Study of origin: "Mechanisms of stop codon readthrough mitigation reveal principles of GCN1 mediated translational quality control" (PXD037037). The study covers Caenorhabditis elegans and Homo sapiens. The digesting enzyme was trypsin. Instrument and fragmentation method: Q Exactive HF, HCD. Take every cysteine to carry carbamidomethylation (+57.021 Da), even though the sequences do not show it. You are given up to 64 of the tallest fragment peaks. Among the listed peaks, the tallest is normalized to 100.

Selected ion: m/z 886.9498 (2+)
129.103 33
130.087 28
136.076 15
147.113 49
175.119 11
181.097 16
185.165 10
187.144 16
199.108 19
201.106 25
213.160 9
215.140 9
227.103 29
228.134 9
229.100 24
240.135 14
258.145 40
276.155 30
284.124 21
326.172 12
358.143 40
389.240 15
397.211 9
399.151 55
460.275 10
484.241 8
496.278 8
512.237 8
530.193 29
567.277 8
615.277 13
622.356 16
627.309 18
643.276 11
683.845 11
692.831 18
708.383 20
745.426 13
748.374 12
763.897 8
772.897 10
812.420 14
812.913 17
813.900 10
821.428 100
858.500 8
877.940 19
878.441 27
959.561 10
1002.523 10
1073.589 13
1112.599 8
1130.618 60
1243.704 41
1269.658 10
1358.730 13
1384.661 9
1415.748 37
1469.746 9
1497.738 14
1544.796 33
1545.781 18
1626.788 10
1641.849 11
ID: MPEGDLGNTIREALEK, probability 0.99
Elemental formula: C74H125N21O27S | Explained intensity: 83% | Backbone bonds with an ion: 14 of 15 | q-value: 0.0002 | Observed mass: 1771.885 Da | Order not fixed by the main ion series: R11-E12
Peak labels: y1-H2O (129.10); y1-NH3 (130.09); y1 (147.11); internal TI-CO (187.14); internal PE-CO (199.11); a2 (201.11); internal TI (215.14); internal PE (227.10); b2 (229.10); y2-H2O (258.15); y2 (276.16); internal PEG (284.12); b3 (358.14); y3 (389.24); internal PEGD (399.15); y4 (460.28); internal PEGDL (512.24); b5 (530.19); y11(2+) (622.36); b6 (643.28); b13(2+) (692.83); y13(2+) (708.38); y6 (745.43); y14-H2O(2+) (763.90); y14(2+) (772.90); y15-H2O(2+) (812.42); y15-NH3(2+) (812.91); b15(2+) (813.90); y15(2+) (821.43); y7 (858.50); precursor-H2O(2+) (877.94); precursor-NH3(2+) (878.44); y8 (959.56); y9 (1073.59); y10-H2O (1112.60); y10 (1130.62); y11 (1243.70); y12 (1358.73); b13 (1384.66); y13 (1415.75); a14 (1469.75); b14 (1497.74); y14 (1544.80); b15 (1626.79); y15 (1641.85)